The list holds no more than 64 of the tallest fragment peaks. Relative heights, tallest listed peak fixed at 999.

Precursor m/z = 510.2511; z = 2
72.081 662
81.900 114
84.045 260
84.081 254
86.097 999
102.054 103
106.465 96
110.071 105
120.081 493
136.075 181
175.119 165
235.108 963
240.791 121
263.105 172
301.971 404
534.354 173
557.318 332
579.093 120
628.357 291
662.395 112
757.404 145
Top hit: DFEAPVWR - firm, 98%
Modifications: none | Share of listed intensity explained: 57% | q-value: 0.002 | Protein match: Predicted protein (LOC123428006, F2DJ14) | Protein positions: 257-264 | Protein's organism: Hordeum vulgare | Measured neutral mass: 1018.488 Da | Order not fixed by the main ion series: D1-F2, P5-W7
Fragment annotation:
72.081	immonium V
84.045	immonium E-H2O
102.054	immonium E
120.081	immonium F
175.119	y1
235.108	a2
263.105	b2
557.318	y4
628.357	y5
757.404	y6

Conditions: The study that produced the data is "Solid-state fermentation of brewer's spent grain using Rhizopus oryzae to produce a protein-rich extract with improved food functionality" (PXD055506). Organisms in this study: Hordeum vulgare and Rhizopus arrhizus. Experimental condition: treatment: solid-state fermentation with Rhizopus oryzae. Proteins were proteolysed with trypsin. Setup: Q Exactive HF, HCD.